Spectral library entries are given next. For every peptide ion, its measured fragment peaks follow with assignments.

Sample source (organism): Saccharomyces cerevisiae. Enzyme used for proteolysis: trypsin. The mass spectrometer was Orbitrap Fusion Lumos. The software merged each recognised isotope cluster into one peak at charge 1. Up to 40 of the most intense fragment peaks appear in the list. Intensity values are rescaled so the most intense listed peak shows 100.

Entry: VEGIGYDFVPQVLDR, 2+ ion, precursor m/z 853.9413
187.07 (2) (internal EG)
193.10 (3)
201.12 (8) (a2+)
226.12 (3) (internal PQ)
228.13 (3) (internal QV)
229.12 (18) (b2+)
254.15 (2)
282.14 (2)
286.14 (37) (b3+)
290.15 (2) (y2+)
325.19 (4) (internal VPQ)
336.12 (5) (internal GYD)
339.17 (2)
363.20 (3)
371.23 (11) (a4+)
399.22 (2) (b4+)
403.23 (4) (y3+)
404.18 (2)
449.20 (2) (internal IGYD)
456.24 (2) (b5+)
483.19 (3) (internal GYDF)
502.30 (3) (y4+)
506.23 (2)
553.30 (3) (internal PQVLD)
582.26 (2)
617.26 (2)
710.38 (5) (y6-NH3+)
727.41 (90) (y6+)
826.48 (18) (y7+)
844.93 (2) (precursor-H2O++)
881.41 (3) (b8+)
892.46 (4)
962.45 (4)
973.55 (39) (y8+)
991.53 (3)
1088.57 (46) (y9+)
1251.64 (25) (y10+)
1308.66 (100) (y11+)
1421.74 (4) (y12+)
1478.76 (16) (y13+)
P(correct): 99%